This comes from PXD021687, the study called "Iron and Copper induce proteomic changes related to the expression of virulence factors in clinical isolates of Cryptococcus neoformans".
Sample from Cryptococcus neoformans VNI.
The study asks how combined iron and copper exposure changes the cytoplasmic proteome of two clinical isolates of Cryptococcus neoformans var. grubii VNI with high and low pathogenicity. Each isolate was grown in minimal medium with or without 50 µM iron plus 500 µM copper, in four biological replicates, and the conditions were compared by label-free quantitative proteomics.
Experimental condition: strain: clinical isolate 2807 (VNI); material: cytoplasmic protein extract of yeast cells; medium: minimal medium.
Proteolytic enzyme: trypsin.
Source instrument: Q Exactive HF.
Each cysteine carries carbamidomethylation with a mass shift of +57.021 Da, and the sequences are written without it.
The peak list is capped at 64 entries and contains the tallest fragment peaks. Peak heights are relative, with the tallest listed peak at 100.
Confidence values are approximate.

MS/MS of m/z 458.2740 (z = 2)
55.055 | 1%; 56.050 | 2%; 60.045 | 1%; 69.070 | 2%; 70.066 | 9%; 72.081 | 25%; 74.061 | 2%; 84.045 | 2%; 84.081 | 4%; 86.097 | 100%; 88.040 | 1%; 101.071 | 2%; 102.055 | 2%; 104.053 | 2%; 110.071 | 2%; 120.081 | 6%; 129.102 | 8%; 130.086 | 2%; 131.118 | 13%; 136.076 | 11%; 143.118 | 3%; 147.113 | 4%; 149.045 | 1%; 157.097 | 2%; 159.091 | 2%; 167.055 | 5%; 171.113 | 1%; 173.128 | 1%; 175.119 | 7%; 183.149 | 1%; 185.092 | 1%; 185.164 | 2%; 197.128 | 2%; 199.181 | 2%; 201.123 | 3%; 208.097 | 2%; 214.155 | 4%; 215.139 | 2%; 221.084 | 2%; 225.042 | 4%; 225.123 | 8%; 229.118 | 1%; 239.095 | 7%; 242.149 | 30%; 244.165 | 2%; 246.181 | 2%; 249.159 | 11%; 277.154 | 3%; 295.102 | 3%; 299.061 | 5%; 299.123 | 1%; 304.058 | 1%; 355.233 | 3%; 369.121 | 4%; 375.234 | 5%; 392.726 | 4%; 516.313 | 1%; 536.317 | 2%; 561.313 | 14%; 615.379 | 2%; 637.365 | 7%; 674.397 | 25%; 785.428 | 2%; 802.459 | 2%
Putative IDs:
1. IQIWTVR 99%
Modifications: none
Monoisotopic mass: 914.5338 Da
Mass error: -0.4 ppm
Intensity explained: 61%
Cleavages seen: 5 of 6
Protein match: Elongator complex protein 2 (CNAG_03940, J9VP43)
Species: Cryptococcus neoformans
Order not fixed by the main ion series: T5-V6
What each peak is: 175.12 (y1), 375.23 (y3), 561.31 (y4), 674.40 (y5), 802.46 (y6), 242.15 (b2), 355.23 (b3), 785.43 (y6-17), 392.73 (y6-18^2), 225.12 (b2-17), 214.16 (a2), 173.13 (int(TV-28)), 201.12 (int(TV)), 72.08 (imm. V), 74.06 (imm. T), 84.05 (imm. Q-17), 86.10 (imm. L/I), 101.07 (imm. Q), 159.09 (imm. W)